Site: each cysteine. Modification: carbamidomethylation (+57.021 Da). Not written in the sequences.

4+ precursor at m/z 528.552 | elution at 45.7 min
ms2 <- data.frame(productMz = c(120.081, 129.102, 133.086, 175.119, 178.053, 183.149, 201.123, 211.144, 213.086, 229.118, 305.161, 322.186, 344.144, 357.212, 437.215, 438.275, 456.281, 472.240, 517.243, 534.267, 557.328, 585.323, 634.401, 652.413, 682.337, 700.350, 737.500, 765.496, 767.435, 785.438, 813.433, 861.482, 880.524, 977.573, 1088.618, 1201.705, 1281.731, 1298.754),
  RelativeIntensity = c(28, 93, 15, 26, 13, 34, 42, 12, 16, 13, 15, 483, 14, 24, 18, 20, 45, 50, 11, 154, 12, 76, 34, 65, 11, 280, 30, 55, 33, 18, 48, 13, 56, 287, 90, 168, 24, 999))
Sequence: DLKVEDIPLARITLPDFR
Probability: 0.99
Modified residues: none
Elemental formula: C96H159N25O28
Monoisotopic mass: 2110.1786 Da
Explained intensity: 82%
Bonds covered: 13 of 17
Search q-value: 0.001
Taxon: Homo sapiens
Residues the ladder does not order: D1-L2, A10-R11, I12-L14
What each peak is: 1298.754 is y11, 322.186 is y2, 700.350 is b6, 1201.705 is y10, 534.267 is y4, 1088.618 is y9, 585.323 is b5, 652.413 is internal PLARIT, 472.240 is internal KVED, 813.433 is b7, 456.281 is b4, 201.123 is a2, 183.149 is internal IP-CO, 120.081 is imm. F, 175.119 is y1, 357.212 is b3, 1281.731 is y11-NH3, 438.275 is b4-H2O, 437.215 is y3, 785.438 is a7, 213.086 is internal PD, 305.161 is y2-NH3, 344.144 is internal VED, 229.118 is b2, 861.482 is y7, 557.328 is a5, 211.144 is internal IP, 682.337 is b6-H2O, 517.243 is y4-NH3

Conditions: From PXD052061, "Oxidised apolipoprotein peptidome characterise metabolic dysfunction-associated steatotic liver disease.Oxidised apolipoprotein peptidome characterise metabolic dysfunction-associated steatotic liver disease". This one is from Homo sapiens. Protease: none. Mass spectrometer used: Q Exactive.